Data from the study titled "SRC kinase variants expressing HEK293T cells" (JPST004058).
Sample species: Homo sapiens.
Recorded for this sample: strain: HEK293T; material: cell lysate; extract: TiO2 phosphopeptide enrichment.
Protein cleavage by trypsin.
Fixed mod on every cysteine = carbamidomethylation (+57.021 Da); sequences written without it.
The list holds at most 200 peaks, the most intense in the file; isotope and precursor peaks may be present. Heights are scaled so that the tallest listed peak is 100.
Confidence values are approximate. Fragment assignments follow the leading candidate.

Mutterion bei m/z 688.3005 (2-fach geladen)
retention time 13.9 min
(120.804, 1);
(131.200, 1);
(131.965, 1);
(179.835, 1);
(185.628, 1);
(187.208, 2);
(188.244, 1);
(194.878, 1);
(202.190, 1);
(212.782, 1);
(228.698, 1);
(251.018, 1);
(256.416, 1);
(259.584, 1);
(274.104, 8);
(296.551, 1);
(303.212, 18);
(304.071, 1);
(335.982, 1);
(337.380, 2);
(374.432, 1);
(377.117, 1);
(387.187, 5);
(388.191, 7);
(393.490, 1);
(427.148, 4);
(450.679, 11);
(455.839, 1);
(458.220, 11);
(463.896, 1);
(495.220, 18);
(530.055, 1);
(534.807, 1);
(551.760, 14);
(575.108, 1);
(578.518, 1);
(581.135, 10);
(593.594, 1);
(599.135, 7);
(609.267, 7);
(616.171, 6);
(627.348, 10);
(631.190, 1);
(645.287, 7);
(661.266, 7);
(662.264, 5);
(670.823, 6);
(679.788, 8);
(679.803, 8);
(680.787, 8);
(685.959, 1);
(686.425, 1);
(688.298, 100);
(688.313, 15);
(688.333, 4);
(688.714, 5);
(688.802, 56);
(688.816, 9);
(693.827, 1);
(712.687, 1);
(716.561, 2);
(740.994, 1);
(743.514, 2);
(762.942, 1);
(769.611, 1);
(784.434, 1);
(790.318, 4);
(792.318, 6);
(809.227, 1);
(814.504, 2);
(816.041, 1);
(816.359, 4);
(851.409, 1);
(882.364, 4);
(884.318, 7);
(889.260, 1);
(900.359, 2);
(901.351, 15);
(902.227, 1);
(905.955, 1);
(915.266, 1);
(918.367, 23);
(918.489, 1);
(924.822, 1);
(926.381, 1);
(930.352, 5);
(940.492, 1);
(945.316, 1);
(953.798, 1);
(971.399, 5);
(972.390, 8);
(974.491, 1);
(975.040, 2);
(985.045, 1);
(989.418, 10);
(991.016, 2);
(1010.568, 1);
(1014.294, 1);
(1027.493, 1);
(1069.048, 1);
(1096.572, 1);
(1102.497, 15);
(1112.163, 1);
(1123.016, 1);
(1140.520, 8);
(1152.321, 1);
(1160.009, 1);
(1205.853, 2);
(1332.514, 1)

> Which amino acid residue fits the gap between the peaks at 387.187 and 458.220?
Delta = 71.033; match: alanine (A) (residue mass 71.037).

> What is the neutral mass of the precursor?
It comes to 1374.586 Da, via (m/z − 1.00728) × 2.

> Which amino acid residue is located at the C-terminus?
Arginine, R.

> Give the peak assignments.
precursor^2 (688.298) | y6 (918.367) | y2 (303.212) | y8 (1102.497) | y6-NH3 (901.351) | y8^2 (551.760) | y6-H2O^2 (450.679) | b5 (458.220) | y7 (989.418) | y7-NH3 (972.390) | b3 (274.104) | precursor-NH3^2 (679.788) | y4 (661.266) | b4 (387.187) | y7-H2O (971.399) | y4 13C (662.264) | y5 (790.318) | y6-H2O (900.359)

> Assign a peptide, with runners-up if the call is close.
SGELAQEY(+79.97)DKR
Match confidence: very high